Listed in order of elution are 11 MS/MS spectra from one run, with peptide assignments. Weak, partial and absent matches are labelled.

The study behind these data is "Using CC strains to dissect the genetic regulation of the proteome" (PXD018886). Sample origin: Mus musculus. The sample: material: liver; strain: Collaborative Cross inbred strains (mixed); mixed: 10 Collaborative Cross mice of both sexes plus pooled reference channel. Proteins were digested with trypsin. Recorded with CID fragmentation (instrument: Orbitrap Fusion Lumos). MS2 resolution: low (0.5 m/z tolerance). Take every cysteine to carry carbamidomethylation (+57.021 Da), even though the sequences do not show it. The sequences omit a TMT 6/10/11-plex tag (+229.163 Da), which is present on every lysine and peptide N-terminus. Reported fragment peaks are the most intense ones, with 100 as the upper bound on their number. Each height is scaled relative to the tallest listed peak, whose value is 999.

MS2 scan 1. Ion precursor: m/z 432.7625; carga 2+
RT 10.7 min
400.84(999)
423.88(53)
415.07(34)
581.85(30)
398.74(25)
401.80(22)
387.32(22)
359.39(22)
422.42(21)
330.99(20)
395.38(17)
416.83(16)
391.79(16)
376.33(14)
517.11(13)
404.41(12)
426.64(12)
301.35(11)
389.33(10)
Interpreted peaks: no ion series assigned
Top hit: no reliable match

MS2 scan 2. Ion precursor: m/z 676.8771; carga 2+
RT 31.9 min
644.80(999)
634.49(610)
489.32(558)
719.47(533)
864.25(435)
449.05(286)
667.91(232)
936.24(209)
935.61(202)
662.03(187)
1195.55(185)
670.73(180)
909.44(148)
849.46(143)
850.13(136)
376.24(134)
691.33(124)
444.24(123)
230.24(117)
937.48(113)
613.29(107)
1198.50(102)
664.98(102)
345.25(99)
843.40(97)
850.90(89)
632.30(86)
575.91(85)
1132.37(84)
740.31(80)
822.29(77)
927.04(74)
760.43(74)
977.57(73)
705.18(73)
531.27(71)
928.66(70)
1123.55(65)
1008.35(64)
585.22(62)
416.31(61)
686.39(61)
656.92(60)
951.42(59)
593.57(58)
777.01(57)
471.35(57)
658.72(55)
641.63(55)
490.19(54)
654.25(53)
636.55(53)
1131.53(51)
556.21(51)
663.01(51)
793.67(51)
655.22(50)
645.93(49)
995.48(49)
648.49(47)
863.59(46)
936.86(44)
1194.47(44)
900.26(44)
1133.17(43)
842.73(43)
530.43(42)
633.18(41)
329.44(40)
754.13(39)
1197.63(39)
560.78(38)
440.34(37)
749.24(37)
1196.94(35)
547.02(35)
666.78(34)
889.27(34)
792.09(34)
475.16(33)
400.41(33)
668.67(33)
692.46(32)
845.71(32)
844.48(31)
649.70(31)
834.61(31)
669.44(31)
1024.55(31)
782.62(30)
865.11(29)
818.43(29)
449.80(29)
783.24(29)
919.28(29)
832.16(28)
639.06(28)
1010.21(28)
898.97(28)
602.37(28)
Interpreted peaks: 345.25 = b1; 376.24 = y1; 416.31 = a2; 444.24 = b2; 471.35 = y2-18; 489.32 = y2; 490.19 = y2+i; 531.27 = b3; 667.91 = precursor-18^2; 691.33 = y4; 692.46 = y4+i; 749.24 = b5; 864.25 = b6; 865.11 = b6+i; 909.44 = y6; 977.57 = b7
Top hit: DVSMSDLK (prob. 80%); something unlisted (prob. 20%)

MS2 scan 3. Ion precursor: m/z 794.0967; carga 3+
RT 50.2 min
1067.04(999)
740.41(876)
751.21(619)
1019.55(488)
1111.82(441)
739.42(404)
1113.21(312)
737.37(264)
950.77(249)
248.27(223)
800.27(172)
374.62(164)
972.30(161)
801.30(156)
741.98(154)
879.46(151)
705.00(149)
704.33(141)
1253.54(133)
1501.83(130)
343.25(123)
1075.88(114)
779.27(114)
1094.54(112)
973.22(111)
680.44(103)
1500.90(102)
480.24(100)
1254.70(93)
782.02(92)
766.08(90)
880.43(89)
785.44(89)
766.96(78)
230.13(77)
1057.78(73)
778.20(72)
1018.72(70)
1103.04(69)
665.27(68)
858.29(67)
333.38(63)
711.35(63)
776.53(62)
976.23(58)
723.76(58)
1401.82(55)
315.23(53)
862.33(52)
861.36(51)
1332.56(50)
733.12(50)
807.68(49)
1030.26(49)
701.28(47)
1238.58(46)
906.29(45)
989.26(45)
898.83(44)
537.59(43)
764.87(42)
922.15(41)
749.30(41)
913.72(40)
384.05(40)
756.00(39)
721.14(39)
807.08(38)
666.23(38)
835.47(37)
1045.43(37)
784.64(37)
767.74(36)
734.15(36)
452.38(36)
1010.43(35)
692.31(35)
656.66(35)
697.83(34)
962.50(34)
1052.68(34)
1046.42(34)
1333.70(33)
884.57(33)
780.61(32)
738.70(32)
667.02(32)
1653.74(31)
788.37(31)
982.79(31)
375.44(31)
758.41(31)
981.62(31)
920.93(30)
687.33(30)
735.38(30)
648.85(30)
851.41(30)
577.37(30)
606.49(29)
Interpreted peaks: no ion series assigned
Top hit: unknown

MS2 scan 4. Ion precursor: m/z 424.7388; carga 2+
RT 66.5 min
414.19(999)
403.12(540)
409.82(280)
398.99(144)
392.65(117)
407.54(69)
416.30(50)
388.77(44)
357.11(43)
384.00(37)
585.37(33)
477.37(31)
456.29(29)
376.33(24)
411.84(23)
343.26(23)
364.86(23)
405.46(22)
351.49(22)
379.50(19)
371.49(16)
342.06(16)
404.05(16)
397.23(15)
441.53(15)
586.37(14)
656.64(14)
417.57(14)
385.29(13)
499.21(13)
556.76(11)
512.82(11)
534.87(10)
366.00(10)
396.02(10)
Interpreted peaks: no ion series assigned
Top hit: no reliable match

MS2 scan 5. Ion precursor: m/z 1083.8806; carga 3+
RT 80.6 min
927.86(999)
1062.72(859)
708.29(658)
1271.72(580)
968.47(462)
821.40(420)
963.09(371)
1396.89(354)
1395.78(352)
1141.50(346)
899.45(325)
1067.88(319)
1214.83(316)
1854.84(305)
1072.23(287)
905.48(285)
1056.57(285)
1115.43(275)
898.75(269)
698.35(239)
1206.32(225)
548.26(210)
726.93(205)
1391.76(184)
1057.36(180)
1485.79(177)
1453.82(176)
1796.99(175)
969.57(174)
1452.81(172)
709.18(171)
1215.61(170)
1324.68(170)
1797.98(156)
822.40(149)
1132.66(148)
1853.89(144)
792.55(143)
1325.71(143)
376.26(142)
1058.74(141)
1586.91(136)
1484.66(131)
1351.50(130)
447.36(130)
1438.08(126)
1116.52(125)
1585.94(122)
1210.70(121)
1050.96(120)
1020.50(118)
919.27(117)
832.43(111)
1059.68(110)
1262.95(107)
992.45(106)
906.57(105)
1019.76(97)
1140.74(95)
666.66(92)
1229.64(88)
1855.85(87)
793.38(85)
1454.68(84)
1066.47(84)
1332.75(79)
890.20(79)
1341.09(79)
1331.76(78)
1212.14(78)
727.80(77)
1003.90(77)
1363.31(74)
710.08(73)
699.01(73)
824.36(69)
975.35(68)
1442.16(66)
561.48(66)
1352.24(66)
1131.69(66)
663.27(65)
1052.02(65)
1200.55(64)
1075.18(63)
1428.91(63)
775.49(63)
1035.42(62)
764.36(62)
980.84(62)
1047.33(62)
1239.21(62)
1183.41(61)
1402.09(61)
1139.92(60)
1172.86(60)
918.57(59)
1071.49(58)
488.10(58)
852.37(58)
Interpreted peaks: no ion series assigned
Top hit: unknown

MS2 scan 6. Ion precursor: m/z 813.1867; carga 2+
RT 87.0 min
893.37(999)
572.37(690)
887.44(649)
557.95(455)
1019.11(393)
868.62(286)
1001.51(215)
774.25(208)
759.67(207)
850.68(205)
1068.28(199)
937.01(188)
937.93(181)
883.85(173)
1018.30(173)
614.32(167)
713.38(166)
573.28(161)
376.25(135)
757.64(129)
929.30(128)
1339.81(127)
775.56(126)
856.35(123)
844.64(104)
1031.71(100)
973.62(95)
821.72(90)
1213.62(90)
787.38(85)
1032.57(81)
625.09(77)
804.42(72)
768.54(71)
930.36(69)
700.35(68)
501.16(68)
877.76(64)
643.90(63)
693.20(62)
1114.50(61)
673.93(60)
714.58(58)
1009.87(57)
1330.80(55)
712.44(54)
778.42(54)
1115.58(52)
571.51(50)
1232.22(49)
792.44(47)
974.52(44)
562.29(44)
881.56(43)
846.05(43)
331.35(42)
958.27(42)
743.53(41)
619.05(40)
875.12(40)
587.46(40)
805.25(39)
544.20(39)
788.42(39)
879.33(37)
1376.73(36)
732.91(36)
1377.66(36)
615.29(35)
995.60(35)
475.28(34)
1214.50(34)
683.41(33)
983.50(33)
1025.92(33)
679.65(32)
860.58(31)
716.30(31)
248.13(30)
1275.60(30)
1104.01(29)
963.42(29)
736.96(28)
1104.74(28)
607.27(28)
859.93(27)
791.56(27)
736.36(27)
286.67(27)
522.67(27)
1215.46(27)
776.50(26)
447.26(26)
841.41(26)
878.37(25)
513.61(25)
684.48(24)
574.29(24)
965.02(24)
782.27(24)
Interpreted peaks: no ion series assigned
Top hit: unidentified

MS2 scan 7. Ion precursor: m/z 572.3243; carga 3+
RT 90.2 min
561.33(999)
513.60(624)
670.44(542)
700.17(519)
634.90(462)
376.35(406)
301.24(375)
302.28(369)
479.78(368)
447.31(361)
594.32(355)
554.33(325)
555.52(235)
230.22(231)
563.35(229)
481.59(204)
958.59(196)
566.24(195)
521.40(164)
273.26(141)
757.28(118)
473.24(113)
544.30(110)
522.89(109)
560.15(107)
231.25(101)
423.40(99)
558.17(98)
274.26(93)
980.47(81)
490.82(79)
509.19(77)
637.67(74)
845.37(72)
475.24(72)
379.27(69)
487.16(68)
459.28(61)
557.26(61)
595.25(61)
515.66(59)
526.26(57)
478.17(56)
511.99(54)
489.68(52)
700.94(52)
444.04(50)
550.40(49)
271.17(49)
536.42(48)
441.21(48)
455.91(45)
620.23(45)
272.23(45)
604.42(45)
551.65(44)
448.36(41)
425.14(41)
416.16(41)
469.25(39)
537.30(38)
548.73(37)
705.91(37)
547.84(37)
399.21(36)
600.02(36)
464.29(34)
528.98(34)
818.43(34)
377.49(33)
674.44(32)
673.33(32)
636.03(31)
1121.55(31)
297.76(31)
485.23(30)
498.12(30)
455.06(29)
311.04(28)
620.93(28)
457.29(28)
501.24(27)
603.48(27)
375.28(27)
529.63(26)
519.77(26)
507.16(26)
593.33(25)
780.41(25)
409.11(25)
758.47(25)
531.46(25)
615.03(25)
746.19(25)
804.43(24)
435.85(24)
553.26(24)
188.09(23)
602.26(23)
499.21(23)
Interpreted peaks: 376.35 = y1; 377.49 = y1+i; 423.40 = b5^2; 447.31 = y2; 448.36 = y2+i; 479.78 = b6^2; 561.33 = b7^2; 594.32 = y3; 595.25 = y3+i; 634.90 = b8^2; 670.44 = b9^2; 757.28 = y4; 758.47 = y4+i; 845.37 = b5; 958.59 = b6; 1121.55 = b7
Top hit: CQIDVLYFAK (prob. 80%); something unlisted (prob. 20%)

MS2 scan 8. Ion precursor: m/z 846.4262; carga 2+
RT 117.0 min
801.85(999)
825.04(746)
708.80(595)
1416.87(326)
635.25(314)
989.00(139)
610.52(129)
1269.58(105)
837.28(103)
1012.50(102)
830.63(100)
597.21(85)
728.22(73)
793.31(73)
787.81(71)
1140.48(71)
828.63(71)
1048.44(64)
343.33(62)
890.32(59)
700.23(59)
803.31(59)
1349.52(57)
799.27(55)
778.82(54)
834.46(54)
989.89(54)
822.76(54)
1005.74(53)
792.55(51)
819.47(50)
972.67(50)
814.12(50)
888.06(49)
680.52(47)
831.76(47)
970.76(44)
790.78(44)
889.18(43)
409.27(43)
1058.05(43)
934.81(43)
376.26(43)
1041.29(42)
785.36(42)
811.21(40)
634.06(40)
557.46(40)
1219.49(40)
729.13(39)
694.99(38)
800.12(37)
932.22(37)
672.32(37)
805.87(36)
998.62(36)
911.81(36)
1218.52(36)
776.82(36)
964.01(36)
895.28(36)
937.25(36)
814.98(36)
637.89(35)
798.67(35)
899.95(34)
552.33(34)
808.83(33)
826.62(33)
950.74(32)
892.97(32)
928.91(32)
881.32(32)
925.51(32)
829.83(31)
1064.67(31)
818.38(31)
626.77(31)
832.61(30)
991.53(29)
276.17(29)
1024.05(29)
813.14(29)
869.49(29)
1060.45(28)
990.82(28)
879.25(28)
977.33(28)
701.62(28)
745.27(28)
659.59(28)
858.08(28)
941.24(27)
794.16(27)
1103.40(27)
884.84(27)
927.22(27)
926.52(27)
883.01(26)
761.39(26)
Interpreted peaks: no ion series assigned
Top hit: no reliable match

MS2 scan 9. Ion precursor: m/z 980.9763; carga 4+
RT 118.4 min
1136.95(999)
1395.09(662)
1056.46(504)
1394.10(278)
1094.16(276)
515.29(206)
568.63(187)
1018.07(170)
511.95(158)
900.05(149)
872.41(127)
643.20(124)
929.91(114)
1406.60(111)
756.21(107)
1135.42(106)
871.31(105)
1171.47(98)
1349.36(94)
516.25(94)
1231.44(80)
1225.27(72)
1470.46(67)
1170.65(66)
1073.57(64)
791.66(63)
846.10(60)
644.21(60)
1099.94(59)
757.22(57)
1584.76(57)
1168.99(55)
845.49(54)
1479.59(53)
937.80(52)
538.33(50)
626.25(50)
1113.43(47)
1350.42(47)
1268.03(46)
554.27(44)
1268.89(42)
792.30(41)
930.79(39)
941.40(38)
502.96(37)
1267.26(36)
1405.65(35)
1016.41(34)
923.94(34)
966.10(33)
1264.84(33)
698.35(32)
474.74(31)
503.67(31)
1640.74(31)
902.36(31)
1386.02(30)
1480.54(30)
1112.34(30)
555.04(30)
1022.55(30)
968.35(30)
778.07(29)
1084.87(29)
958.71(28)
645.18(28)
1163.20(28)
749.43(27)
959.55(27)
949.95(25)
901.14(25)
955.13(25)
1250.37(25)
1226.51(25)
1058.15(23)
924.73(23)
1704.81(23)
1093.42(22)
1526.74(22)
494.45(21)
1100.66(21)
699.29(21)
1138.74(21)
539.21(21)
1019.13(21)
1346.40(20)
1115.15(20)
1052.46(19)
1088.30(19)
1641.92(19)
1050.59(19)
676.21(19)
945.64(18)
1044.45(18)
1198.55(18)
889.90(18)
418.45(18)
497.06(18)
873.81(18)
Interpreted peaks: 511.95 = b8^2; 515.29 = y5; 516.25 = y5+i; 538.33 = b3; 539.21 = b3+i; 568.63 = b9^2; 643.20 = y6; 644.21 = y6+i; 749.43 = b5; 756.21 = y7; 757.22 = y7+i; 871.31 = y8; 1022.55 = b8; 1112.34 = y10; 1135.42 = b9; 1170.65 = y20^2; 1394.10 = y23^2
Top hit: HGNPNSEGLPYWPVMDHDEQYLQLDIQPSVGR (prob. 99%)
Bonds covered: 10 of 31
Protein match: Pyrethroid hydrolase Ces2e (Ces2e, Q8BK48)
Residues: 497-528

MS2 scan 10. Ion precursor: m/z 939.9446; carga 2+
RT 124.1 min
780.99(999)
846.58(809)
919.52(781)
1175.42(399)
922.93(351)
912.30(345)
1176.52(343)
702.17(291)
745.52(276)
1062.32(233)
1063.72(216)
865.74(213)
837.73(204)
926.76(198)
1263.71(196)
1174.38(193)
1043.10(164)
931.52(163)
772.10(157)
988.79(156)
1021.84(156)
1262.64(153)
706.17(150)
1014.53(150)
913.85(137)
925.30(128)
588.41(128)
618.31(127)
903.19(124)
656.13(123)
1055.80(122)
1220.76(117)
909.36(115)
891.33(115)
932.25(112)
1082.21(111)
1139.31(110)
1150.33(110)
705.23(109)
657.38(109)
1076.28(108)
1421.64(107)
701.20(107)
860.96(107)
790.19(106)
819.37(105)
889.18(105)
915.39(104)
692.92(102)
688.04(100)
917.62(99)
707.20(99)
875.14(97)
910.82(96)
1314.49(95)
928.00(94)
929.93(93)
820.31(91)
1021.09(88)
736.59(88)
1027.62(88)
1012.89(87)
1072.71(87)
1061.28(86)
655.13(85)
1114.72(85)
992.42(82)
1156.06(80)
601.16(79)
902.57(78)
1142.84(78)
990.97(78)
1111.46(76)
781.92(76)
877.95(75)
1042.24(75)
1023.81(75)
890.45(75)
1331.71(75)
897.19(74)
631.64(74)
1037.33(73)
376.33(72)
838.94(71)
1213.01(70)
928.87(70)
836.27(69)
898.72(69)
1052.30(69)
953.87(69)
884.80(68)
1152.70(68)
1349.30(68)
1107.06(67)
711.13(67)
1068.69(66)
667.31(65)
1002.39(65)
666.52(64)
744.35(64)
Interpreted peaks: no ion series assigned
Top hit: no confident match

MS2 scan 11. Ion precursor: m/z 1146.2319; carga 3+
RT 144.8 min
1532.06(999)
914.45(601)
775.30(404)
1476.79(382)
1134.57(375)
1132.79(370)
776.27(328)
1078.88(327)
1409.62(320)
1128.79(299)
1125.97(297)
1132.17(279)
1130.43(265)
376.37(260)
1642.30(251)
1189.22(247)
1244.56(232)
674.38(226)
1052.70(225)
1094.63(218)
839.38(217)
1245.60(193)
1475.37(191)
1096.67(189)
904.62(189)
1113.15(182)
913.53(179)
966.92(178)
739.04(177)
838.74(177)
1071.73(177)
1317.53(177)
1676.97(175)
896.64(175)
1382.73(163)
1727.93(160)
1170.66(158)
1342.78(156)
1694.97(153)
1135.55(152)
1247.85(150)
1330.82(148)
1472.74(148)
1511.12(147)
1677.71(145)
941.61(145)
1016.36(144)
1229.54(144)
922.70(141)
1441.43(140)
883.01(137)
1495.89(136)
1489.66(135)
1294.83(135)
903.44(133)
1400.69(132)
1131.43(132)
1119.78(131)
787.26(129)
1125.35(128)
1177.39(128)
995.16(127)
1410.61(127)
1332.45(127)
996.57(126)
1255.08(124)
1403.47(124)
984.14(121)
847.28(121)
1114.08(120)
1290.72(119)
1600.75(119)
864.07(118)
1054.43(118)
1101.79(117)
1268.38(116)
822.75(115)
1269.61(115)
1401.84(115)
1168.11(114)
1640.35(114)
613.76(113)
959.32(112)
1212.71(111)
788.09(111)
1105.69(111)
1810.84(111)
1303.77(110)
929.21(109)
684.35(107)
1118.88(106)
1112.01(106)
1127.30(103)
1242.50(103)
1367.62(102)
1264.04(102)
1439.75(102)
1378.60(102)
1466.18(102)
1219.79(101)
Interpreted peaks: 674.38 = y6; 775.30 = y7; 903.44 = y8; 1016.36 = y9; 1244.56 = b8; 1245.60 = b8+i; 1409.62 = y12; 1476.79 = b10-18; 1694.97 = b12
Top hit: IFYYIDSLSYTVDAFDYDLQTGQISNR (prob. 90%)
Bonds covered: 7 of 26
Protein match: Regucalcin (Rgn, Q64374)
Residues: 164-190